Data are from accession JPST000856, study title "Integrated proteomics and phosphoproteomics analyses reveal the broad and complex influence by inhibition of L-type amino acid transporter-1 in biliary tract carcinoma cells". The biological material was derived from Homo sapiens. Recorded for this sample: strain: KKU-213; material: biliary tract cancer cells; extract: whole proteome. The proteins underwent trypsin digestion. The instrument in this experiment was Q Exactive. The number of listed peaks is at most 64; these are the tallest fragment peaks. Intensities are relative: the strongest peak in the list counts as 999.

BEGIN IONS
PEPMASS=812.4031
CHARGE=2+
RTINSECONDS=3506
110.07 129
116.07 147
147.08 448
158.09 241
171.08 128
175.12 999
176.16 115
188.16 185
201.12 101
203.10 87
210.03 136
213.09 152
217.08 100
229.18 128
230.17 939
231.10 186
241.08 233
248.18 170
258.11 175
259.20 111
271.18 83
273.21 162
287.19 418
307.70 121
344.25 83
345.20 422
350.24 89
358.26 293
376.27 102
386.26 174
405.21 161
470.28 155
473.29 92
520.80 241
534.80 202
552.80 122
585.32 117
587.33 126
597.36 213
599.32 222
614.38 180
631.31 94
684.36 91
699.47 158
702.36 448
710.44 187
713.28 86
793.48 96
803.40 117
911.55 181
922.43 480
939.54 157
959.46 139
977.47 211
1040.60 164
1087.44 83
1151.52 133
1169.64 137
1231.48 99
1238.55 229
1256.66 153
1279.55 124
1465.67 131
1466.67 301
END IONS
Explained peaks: [(175.12, "y1"), (405.21, "y3"), (1151.52, "y10"), (1238.55, "y11"), (287.19, "b1"), (386.26, "b2"), (473.29, "b3"), (587.33, "b4"), (702.36, "b5"), (803.40, "b6"), (977.47, "b8"), (158.09, "y1-NH3"), (959.46, "b8-H2O"), (259.20, "a1"), (358.26, "a2"), (230.17, "whole tag")]
Peptide candidates: {"[+229.1629]-GVSNDTSSLETER": "firm, 99%"}
Elemental formula: C62[13C]4H111N18[15N]O28; Theoretical neutral mass: 1622.7950 Da; Precursor error: -2.1 ppm; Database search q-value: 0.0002; Protein: Histone-lysine N-methyltransferase EHMT2 (EHMT2, Q96KQ7); Position in protein: 406-418; Organism: Homo sapiens; Neutral mass: 1622.792 Da